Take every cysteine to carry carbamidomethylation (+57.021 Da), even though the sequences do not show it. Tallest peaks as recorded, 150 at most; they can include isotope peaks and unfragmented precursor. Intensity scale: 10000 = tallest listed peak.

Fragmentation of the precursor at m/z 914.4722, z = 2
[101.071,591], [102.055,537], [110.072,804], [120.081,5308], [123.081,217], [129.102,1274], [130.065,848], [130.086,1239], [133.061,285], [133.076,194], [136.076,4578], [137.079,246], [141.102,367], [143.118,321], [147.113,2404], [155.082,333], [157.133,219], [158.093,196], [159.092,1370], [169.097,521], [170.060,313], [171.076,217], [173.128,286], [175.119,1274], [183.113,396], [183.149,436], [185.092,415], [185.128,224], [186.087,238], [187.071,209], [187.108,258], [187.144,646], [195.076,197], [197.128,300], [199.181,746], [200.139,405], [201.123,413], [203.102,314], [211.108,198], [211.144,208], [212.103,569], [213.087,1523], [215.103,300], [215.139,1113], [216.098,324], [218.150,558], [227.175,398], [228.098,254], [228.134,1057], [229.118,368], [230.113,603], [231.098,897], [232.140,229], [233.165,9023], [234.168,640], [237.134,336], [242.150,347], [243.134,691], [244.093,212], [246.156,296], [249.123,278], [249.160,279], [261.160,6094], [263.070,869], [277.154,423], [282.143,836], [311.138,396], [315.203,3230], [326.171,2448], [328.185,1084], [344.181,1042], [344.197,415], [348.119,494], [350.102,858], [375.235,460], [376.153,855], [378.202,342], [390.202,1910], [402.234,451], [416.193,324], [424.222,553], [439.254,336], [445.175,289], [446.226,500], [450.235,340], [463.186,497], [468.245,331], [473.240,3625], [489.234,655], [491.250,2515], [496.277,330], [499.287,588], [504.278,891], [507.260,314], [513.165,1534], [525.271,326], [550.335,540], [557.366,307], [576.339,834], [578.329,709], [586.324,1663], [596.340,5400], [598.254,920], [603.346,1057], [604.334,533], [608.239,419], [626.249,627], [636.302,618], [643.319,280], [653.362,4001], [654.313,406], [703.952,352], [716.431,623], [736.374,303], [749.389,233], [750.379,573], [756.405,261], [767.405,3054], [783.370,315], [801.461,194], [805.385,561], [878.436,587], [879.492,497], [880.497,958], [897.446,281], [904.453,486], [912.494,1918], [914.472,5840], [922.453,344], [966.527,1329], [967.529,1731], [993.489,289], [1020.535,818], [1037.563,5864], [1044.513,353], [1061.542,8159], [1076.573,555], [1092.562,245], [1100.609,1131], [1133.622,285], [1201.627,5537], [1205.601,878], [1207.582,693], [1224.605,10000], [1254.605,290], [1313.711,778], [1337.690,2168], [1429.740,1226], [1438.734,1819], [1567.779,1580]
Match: FLETLYFFNGPPSPAK, probability 95%
Theoretical neutral mass: 1826.9243 Da; Share of listed intensity explained: 62%; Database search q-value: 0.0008
Assigned peaks:
* 1224.605 = y(11)
* 233.165 = a(2)
* 1061.542 = b(8)
* 261.160 = b(2)
* 914.472 = precursor(2+)
* 596.340 = y(6)
* 120.081 = imm(F)
* 136.076 = imm(Y)
* 653.362 = y(7)
* 473.240 = b(4)-H2O
* 315.203 = y(3)
* 491.250 = b(4)
* 326.171 = internal LET-H2O
* 147.113 = y(1)
* 1337.690 = y(12)
* 390.202 = b(3)
* 1438.734 = y(13)
* 586.324 = b(5)-H2O
* 1567.779 = y(14)
* 213.087 = internal ET-H2O
* 129.102 = y(1)-H2O
* 130.086 = y(1)-NH3
* 215.139 = internal TL
* 344.181 = internal LET
* 231.098 = internal ET
* 282.143 = internal PPS
* 576.339 = a(5)
* 578.329 = y(6)-H2O
* 1207.582 = y(11)-NH3
* 243.134 = internal LE
* 187.144 = internal TL-CO
* 234.168 = a(2) 13C
* 499.287 = y(5)
* 750.379 = y(8)-NH3
* 218.150 = y(2)
* 424.222 = internal LYF
* 102.055 = imm(E)
* 604.334 = b(5)
* 169.097 = internal PA
* 402.234 = y(4)
* 277.154 = internal LY
* 185.092 = internal PS
* 201.123 = y(2)-NH3
* 200.139 = y(2)-H2O
* 311.138 = internal YF
* 141.102 = internal PA-CO
* 1044.513 = y(10)-NH3
* 378.202 = internal TLY
* 450.235 = internal PPSPA
* 155.082 = internal GP
* 525.271 = internal TLYF
* 416.193 = internal FNGP
* 203.102 = internal ET-CO
* 197.128 = internal TL-H2O
* 897.446 = y(9)-NH3
* 249.160 = internal LY-CO
* 137.079 = imm(Y) 13C
* 749.389 = b(6)-H2O

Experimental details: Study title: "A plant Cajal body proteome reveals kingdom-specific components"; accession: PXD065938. The sample originates from Nicotiana benthamiana. Conditions of this sample: material: leaf; extract: streptavidin-enriched biotinylated proteins; treatment: biotin labelling; method: Q Exactive HF, top7; pooled peak list. The proteins were cleaved with trypsin. Fragment peaks have been charge-reduced to 1+ wherever their charge could be determined.